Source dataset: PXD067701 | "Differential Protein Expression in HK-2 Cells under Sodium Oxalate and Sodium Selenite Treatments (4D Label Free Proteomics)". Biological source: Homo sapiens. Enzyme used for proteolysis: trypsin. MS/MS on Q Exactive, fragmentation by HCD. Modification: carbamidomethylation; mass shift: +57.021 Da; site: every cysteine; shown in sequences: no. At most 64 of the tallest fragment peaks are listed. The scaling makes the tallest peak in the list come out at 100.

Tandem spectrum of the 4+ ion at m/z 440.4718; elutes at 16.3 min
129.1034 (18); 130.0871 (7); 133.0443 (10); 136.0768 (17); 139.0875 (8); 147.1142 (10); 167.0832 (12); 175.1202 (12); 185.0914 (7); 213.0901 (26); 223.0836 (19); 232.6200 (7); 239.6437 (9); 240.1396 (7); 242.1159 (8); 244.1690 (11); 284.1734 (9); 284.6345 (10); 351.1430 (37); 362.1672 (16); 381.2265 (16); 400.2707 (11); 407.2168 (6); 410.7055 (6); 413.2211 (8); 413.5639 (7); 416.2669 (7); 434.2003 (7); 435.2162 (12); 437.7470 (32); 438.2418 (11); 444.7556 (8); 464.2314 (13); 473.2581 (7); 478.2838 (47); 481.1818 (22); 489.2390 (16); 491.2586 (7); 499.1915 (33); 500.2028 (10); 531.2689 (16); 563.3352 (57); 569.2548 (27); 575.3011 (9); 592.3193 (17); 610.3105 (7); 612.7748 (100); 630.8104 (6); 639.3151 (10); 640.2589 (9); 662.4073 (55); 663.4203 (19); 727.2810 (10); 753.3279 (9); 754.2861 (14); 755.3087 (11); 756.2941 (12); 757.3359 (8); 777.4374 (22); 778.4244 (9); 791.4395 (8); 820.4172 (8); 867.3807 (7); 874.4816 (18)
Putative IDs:
1) HFRCPPGSPMNPPHK (99%)
Theoretical neutral mass: 1757.8242 Da | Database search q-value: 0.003 | Protein: Endothelin-converting enzyme 1 (ECE1, P42892) | Position in protein: 752-766 | Observed mass: 1757.858 Da
Matched peaks:
129.10: y1-H2O
130.09: y1-NH3
133.04: imm. C(cam)
147.11: y1
239.64: y4 2+
284.17: y2
381.23: y3
410.71: y7 2+
478.28: y4
531.27: y10 2+
575.30: y5-NH3
592.32: y5
820.42: y7